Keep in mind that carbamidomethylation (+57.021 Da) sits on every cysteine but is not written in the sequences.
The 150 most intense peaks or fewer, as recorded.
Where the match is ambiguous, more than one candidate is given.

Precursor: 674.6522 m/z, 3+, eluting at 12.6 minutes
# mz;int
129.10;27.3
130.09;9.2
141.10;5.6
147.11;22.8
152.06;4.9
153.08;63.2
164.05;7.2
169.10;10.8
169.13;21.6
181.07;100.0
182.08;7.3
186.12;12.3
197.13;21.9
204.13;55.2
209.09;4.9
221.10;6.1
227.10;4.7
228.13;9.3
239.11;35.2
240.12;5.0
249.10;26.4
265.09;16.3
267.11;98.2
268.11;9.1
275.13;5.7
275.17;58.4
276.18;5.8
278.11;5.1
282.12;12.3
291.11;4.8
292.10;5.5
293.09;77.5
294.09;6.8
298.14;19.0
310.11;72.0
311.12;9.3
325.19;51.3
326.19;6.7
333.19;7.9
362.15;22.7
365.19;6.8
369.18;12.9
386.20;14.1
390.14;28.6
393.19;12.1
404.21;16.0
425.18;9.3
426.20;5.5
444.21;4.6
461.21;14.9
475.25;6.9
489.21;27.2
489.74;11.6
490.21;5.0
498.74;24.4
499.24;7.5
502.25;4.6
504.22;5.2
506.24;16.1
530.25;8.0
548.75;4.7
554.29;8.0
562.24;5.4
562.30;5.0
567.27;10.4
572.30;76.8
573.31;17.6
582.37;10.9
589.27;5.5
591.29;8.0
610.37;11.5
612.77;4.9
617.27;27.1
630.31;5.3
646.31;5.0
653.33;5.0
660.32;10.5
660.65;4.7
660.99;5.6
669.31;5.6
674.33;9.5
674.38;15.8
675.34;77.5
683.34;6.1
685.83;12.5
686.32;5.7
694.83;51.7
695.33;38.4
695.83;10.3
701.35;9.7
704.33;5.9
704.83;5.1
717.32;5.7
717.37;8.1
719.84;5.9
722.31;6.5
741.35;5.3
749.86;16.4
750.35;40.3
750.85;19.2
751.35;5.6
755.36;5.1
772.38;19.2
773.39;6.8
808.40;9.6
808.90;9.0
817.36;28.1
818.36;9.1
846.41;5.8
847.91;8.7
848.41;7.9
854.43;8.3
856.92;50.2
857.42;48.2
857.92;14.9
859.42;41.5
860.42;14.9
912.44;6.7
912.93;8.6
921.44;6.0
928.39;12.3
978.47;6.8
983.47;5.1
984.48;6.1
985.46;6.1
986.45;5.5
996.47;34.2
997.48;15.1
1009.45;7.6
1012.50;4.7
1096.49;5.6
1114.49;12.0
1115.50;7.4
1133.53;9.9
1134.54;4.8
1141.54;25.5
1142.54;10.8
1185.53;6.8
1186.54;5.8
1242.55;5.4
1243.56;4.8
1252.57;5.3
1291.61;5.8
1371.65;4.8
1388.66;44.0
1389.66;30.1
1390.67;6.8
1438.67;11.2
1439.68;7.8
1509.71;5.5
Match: (carb)-HEPVQPSAHHSAEPAEAGK
Certainty: secure
Molecular formula: C85H128N28O30
Calculated mass: 2020.9351 Da
Precursor mass error: -0.2 ppm
Backbone bonds with an ion: 17 of 18
Residues whose order the peaks leave open: S7-A8
Labelled peaks: 129.10 -> y1-H2O, 130.09 -> y1-NH3, 141.10 -> internal PA-CO, 147.11 -> y1, 153.08 -> a1, 169.10 -> internal PA, 169.13 -> internal PV-CO, 181.07 -> b1, 182.08 -> b1 13C, 186.12 -> y2-H2O, 197.13 -> internal PV, 204.13 -> y2, 209.09 -> internal EP-H2O, 227.10 -> internal EP, 228.13 -> internal VQ, 275.13 -> internal HH, 275.17 -> y3, 276.18 -> y3 13C, 282.12 -> a2, 292.10 -> b2-H2O, 298.14 -> internal AEP, 310.11 -> b2, 311.12 -> b2 13C, 325.19 -> internal PVQ, 326.19 -> internal PVQ 13C, 369.18 -> internal AEPA, 386.20 -> y4-H2O, 393.19 -> internal PSAH, 404.21 -> y4, 425.18 -> internal HSAE, 426.20 -> internal PAEAG, 475.25 -> y5, 489.74 -> y10-H2O++, 498.74 -> y10++, 499.24 -> y10++ 13C, 506.24 -> b4, 530.25 -> internal PSAHH, 554.29 -> y6-H2O, 567.27 -> y11++, 572.30 -> y6, 573.31 -> y6 13C, 617.27 -> b5-NH3, 646.31 -> y13++, 683.34 -> y7-H2O, 685.83 -> y14-H2O++, 686.32 -> y14-H2O++ 13C, 694.83 -> y14++, 695.33 -> y14++ 13C, 695.83 -> y14++ 13C2, 701.35 -> y7, 717.32 -> b13-NH3++, 749.86 -> y15-H2O++, 750.35 -> y15-NH3++, 750.85 -> y15-NH3++ 13C, 751.35 -> y15-NH3++ 13C2, 755.36 -> y8-NH3, 772.38 -> y8, 773.39 -> y8 13C, 808.40 -> y16++, 808.90 -> y16++ 13C, 847.91 -> y17-H2O++, 848.41 -> y17-H2O++ 13C, 856.92 -> y17++, 857.42 -> y17++ 13C, 857.92 -> y17++ 13C2, 859.42 -> y9, 860.42 -> y9 13C, 912.44 -> y18-H2O++, 912.93 -> y18-NH3++, 921.44 -> y18++, 978.47 -> y10-H2O, 996.47 -> y10, 997.48 -> y10 13C, 1009.45 -> b9-NH3, 1133.53 -> y11, 1134.54 -> y11 13C, 1291.61 -> y13, 1388.66 -> y14, 1389.66 -> y14 13C, 1390.67 -> y14 13C2

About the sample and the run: The sample analysed here came from Homo sapiens. The sample: clinical group: histologically normal; time: adult; material: CD4+ T cells; extract: basic reversed-phase peptide fractionation; method: basic reversed-phase fractionation, LTQ Orbitrap Elite; fraction: 05. The sample was digested using trypsin. The data were collected using HCD fragmentation.